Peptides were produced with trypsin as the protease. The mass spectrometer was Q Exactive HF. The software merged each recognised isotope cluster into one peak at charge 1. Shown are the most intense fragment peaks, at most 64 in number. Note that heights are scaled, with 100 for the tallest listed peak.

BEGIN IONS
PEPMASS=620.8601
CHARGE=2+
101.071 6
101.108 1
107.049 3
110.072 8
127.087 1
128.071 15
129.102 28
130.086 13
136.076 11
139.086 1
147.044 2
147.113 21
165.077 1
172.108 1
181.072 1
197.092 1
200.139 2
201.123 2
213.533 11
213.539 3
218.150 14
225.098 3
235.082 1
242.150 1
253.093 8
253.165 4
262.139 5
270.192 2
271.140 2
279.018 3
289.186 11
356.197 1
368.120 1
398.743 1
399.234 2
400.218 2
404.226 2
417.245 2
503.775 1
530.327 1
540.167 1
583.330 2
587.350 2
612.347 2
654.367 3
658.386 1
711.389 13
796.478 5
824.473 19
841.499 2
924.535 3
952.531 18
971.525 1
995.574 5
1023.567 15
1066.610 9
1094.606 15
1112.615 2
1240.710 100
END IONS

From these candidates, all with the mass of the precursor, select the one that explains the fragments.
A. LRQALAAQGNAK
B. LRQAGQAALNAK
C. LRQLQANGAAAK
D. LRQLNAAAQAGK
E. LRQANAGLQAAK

Best fit: E
Matched b and y ions by option: 6 for A, 8 for B, 10 for C, 4 for D and 17 for E.

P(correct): 0.99
Assignments:
147.11 → y1
218.15 → y2
289.19 → y3
417.25 → y4
530.33 → y5
587.35 → y6
658.39 → y7
971.53 → y10
270.19 → b2
583.33 → b5
654.37 → b6
711.39 → b7
356.20 → b7++
824.47 → b8
952.53 → b9
1023.57 → b10
1094.61 → b11
129.10 → y1-H2O
130.09 → y1-NH3
200.14 → y2-H2O
201.12 → y2-NH3
399.23 → y4-H2O
400.22 → y4-NH3
253.17 → b2-NH3
404.23 → b8-NH3++
503.78 → b10-NH3++
796.48 → a8
924.54 → a9
995.57 → a10
1066.61 → a11
612.35 → precursor-NH3++
1240.71 → precursor
242.15 → int. LQ
271.14 → int. QAA
101.07 → imm(Q)
101.11 → imm(K)